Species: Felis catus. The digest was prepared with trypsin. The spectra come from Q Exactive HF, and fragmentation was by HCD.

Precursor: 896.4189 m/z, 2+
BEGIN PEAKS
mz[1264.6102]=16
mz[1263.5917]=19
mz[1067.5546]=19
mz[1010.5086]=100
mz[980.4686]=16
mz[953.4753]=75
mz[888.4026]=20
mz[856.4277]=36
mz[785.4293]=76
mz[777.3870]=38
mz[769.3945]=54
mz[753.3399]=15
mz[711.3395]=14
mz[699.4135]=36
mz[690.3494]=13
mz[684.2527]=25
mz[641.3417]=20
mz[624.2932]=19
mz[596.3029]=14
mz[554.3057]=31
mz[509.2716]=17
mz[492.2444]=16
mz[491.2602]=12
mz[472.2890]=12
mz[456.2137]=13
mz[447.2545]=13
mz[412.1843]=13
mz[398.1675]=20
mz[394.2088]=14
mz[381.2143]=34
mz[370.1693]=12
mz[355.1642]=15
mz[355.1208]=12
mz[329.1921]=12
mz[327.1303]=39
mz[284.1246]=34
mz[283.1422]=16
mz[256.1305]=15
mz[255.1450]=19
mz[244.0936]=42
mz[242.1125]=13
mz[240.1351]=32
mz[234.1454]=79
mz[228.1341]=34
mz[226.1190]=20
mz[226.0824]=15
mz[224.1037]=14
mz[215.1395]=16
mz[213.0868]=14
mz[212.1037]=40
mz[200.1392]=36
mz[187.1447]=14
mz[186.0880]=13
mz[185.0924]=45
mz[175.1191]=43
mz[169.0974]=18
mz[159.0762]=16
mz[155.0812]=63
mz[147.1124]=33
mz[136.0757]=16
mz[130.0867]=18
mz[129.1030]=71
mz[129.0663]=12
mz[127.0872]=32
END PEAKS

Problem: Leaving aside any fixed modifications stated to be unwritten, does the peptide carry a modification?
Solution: Yes, record cyclisation to pyroglutamate on the N-terminus.

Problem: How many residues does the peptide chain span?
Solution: Length: 15 residues.

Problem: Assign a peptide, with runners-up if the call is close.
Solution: (pyro)-QAEENEKNLEDQFSK [almost certain, 99%]

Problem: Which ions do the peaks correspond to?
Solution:
ion	m/z
y2	234.1454
y1-H2O	129.1030
a2	155.0812
y3	381.2143
a3	284.1246
y1	147.1124
b6	684.2527
b7-NH3++	398.1675
y5	624.2932
y1-NH3	130.0867
y4	509.2716
y8	980.4686
y4-NH3	492.2444
y6	753.3399
y4-H2O	491.2602

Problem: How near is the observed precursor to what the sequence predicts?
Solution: Since the calculated m/z is 896.4052, the error works out to +15.3 ppm.

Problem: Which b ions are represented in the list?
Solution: b6.

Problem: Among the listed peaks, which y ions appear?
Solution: y1, y2, y3, y4, y5, y6 and y8.

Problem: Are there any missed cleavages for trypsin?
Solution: missed=1; after K7.